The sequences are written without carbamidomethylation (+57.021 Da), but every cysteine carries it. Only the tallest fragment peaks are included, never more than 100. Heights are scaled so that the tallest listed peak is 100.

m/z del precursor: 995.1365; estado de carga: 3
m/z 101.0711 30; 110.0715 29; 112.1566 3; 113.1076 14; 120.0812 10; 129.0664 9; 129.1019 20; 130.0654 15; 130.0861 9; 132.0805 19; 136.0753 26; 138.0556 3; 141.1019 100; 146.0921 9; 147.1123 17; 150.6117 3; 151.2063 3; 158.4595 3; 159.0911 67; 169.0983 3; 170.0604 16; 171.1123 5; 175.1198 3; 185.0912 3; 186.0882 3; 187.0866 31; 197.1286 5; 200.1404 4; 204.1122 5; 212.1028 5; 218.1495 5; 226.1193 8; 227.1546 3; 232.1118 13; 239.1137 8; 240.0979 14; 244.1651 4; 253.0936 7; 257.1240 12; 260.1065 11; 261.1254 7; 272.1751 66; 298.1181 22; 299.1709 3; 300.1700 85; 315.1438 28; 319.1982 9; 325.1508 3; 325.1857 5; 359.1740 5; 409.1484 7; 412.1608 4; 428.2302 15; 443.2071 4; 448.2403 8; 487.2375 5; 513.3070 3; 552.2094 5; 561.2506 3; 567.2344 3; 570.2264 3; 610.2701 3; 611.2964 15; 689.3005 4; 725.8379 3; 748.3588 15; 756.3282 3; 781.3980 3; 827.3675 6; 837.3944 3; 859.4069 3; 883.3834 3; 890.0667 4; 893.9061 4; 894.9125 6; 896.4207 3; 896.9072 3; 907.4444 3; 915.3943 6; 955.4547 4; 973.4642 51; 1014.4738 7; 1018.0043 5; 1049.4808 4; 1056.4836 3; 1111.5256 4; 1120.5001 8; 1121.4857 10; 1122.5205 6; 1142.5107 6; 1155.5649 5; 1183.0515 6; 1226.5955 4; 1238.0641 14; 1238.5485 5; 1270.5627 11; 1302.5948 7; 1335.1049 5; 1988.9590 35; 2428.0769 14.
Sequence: IWQQGSWAGLHDWQAVM[Oxidation]PQHYETAK
Assignment confidence: very high, 98%
Alternatives: nothing close
Theoretical neutral mass: 2982.3871 Da
Share of listed intensity explained: 52%
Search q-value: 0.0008
Precursor neutral mass: 2982.388 Da
Order not fixed by the main ion series: I1-W2, G5-S6, A8-G9, L10-V16, P18-Q19
What each peak is: y1 (147.1123), y2 (218.1495), y3 (319.1982), y4 (448.2403), y5 (611.2964), y6 (748.3588), y8 (973.4642), y8++ (487.2375), y9 (1120.5001), y18++ (1049.4808), y19++ (1142.5107), y21 (2428.0769), b2 (300.1700), b3 (428.2302), b9 (1014.4738), y1-H2O (129.1019), y1-NH3 (130.0861), y2-H2O (200.1404), y7-NH3 (859.4069), y8-H2O (955.4547), a2 (272.1751), int AG (129.0664), int GL (171.1123), int QG (186.0882), int PQ (226.1193), int HD (253.0936), int QQ (257.1240), int QAV (299.1709), int WQ (315.1438), int PQHYET (756.3282), immonium Q (101.0711), immonium H (110.0715), immonium Y (136.0753), immonium W (159.0911)

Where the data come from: Digestion of the proteins employed trypsin. Acquired on Q Exactive. The peak lists were processed by MaxQuant, which moves fragments of known charge to their 1+ m/z.